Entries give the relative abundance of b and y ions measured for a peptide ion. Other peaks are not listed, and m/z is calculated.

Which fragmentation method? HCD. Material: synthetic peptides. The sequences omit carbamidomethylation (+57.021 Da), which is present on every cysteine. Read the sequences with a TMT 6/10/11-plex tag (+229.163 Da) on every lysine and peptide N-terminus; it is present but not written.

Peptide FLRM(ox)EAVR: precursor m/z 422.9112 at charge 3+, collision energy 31
173.1159,1 = y3 2+ / 175.1190,100 = y1 / 274.1874,16 = y2 / 311.1549,3 = y5 2+ / 323.7155,51 = b3 2+ / 345.2245,68 = y3
377.2386,62 = b1 / 397.2332,9 = b4 2+ / 461.7545,17 = b5 2+ / 474.2671,54 = y4 / 490.3227,48 = b2 / 497.2731,27 = b6 2+
546.8073,17 = b7 2+ / 621.3025,6 = y5 / 890.4877,2 = y7

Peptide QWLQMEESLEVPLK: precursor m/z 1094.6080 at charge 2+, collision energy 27
358.2288,15 = b1 / 376.2757,21 = y1 / 489.3598,3 = y2 / 544.3081,12 = b2 / 586.4125,100 = y3 / 657.3922,16 = b3
685.4810,20 = y4 / 785.4507,13 = b4 / 814.5236,6 = y5 / 916.4912,9 = b5 / 927.6076,6 = y6 / 1014.6396,9 = y7
1045.5338,11 = b6 / 1143.6823,5 = y8 / 1174.5764,7 = b7 / 1261.6084,5 = b8 / 1272.7249,2 = y9 / 1374.6925,3 = b9
1403.7654,5 = y10 / 1503.7351,12 = b10 / 1531.8239,3 = y11 / 1602.8035,18 = b11

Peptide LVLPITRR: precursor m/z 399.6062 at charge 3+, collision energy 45
175.1190,57 = y1 / 216.6375,1 = y3 2+ / 321.7059,9 = y5 2+ / 331.2201,1 = y2 / 343.2543,100 = b1 / 378.2480,1 = y6 2+
432.2677,4 = y3 / 442.3227,54 = b2 / 545.3518,2 = y4 / 555.4067,13 = b3 / 642.4045,4 = y5

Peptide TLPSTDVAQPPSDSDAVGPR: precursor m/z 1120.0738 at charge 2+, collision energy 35
175.1190,4 = y1 / 272.1717,4 = y2 / 329.1932,10 = y3 / 331.2179,81 = b1 / 428.2616,5 = y4 / 444.3019,86 = b2
499.2987,73 = y5 / 541.3547,2 = b3 / 549.2647,1 = y11 2+ / 614.3256,4 = y6 / 628.3867,7 = b4 / 701.3577,57 = y7
729.4344,5 = b5 / 816.3846,2 = y8 / 844.4614,53 = b6 / 903.4166,3 = y9 / 943.5298,19 = b7 / 954.9685,2 = y19 2+
1000.4694,11 = y10 / 1014.5669,26 = b8 / 1097.5222,100 = y11 / 1142.6255,49 = b9 / 1225.5808,6 = y12 / 1239.6782,1 = b10
1296.6179,20 = y13 / 1395.6863,32 = y14 / 1510.7133,6 = y15 / 1538.7899,3 = b13 / 1611.7609,4 = y16 / 1698.7930,4 = y17
1740.8490,3 = b15 / 1795.8457,34 = y18 / 1908.9298,3 = y19 / 1910.9545,2 = b17

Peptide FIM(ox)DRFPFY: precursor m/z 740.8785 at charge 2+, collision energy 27
182.0812,5 = y1 / 329.1496,4 = y2 / 377.2386,37 = b1 / 426.2024,37 = y3 / 454.7467,30 = b5 2+ / 490.3227,21 = b2
528.2809,32 = b6 2+ / 573.2708,17 = y4 / 576.8073,8 = b7 2+ / 637.3581,12 = b3 / 650.3415,37 = b8 2+ / 729.3719,100 = y5
752.3850,51 = b4 / 844.3988,7 = y6 / 908.4861,7 = b5 / 991.4342,8 = y7 / 1104.5183,20 = y8

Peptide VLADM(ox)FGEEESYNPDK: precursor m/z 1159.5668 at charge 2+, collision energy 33
329.2386,47 = b1 / 376.2757,100 = y1 / 442.3227,33 = b2 / 491.3027,3 = y2 / 513.3598,19 = b3 / 588.3555,69 = y3
628.3867,61 = b4 / 702.3984,22 = y4 / 775.4221,5 = b5 / 865.4617,7 = y5 / 922.4905,4 = b6 / 952.4937,10 = y6
979.5120,1 = b7 / 1081.5364,6 = y7 / 1108.5546,2 = b8 / 1210.5789,4 = y8 / 1237.5972,1 = b9 / 1339.6215,2 = y9
1366.6398,1 = b10 / 1396.6429,4 = y10 / 1543.7114,2 = y11

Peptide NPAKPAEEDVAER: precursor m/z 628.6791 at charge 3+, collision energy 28
175.1190,45 = y1 / 344.2131,51 = b1 / 435.2841,71 = b4 2+ / 474.2671,73 = y4 / 512.3030,6 = b3 / 519.3290,3 = b6 2+
583.8503,17 = b7 2+ / 589.2940,9 = y5 / 648.3716,14 = b8 2+ / 686.8671,4 = y10 2+ / 705.8851,100 = b9 2+ / 718.3366,6 = y6
755.4193,15 = b10 2+ / 770.9120,46 = y12 2+ / 790.9379,12 = b11 2+ / 855.4592,24 = b12 2+ / 1015.4691,18 = y9

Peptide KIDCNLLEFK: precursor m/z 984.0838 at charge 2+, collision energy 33
376.2757,100 = y1 / 523.3442,100 = y2 / 587.4281,67 = b1 / 652.3867,50 = y3 / 658.3940,17 = b7 2+ / 700.5121,17 = b2
722.9153,33 = b8 2+ / 765.4708,17 = y4 / 815.5391,100 = b3 / 975.5698,83 = b4 / 1089.6127,17 = b5 / 1152.6284,50 = y7
1202.6968,17 = b6 / 1267.6554,17 = y8 / 1315.7808,17 = b7 / 1380.7395,17 = y9 / 1444.8234,33 = b8

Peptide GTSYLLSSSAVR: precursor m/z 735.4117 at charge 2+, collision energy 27
175.1190,100 = y1 / 274.1874,5 = y2 / 287.1917,21 = b1 / 345.2245,5 = y3 / 388.2393,24 = b2 / 432.2565,6 = y4
475.2714,18 = b3 / 606.3206,16 = y6 / 638.3347,26 = b4 / 719.4046,18 = y7 / 751.4188,32 = b5 / 832.4887,11 = y8
864.5028,20 = b6 / 995.5520,5 = y9 / 1082.5841,9 = y10 / 1125.5989,4 = b9 / 1183.6317,5 = y11 / 1196.6360,8 = b10
1295.7045,13 = b11

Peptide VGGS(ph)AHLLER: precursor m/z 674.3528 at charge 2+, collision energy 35
175.1190,100 = y1 / 304.1616,13 = y2 / 329.2386,38 = b1 / 369.7165,31 = y6 2+ / 386.2601,10 = b2 / 409.6916,14 = b6 2+
417.2456,52 = y3 / 443.2816,10 = b3 / 466.2336,6 = b7 2+ / 522.7757,3 = b8 2+ / 530.3297,20 = y4 / 667.3886,13 = y5
738.4257,32 = y6 / 818.3759,3 = b6 / 931.4600,3 = b7 / 1019.4670,3 = y9 / 1044.5441,1 = b8 / 1173.5867,2 = b9

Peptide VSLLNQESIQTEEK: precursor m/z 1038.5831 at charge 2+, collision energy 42
329.2386,63 = b1 / 376.2757,44 = y1 / 416.2707,100 = b2 / 505.3183,22 = y2 / 529.3547,59 = b3 / 634.3609,11 = y3
642.4388,28 = b4 / 735.4086,13 = y4 / 756.4817,16 = b5 / 863.4672,7 = y5 / 884.5403,8 = b6 / 976.5513,3 = y6
1013.5829,8 = b7 / 1063.5833,3 = y7 / 1100.6149,4 = b8 / 1213.6990,2 = b9

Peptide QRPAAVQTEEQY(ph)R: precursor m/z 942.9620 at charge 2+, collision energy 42
175.1190,100 = y1 / 358.2288,64 = b1 / 418.1486,19 = y2 / 490.7956,19 = b7 2+ / 514.3299,51 = b2 / 541.3194,14 = b8 2+
546.2072,34 = y3 / 605.8407,27 = b9 2+ / 670.3620,28 = b10 2+ / 675.2498,19 = y4 / 682.4198,9 = b4 / 734.3913,30 = b11 2+
753.4569,14 = b5 / 804.2924,9 = y5 / 852.5253,19 = b6 / 855.9061,9 = b12 2+ / 905.3400,13 = y6 / 980.5839,12 = b7
1210.6742,13 = b9 / 1339.7168,8 = b10 / 1371.5940,21 = y11

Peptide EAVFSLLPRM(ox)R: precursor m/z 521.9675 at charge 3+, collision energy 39
175.1190,30 = y1 / 288.1577,5 = y4 2+ / 322.1544,2 = y2 / 344.6998,2 = y5 2+ / 359.2128,20 = b1 / 430.2499,41 = b2
444.7578,2 = y7 2+ / 478.2555,2 = y3 / 518.2921,2 = y8 2+ / 529.3184,100 = b3 / 575.3082,9 = y4 / 603.3448,5 = y10 2+
621.8740,18 = b9 2+ / 676.3867,44 = b4 / 688.3923,2 = y5 / 763.4188,75 = b5 / 876.5028,30 = b6 / 989.5869,9 = b7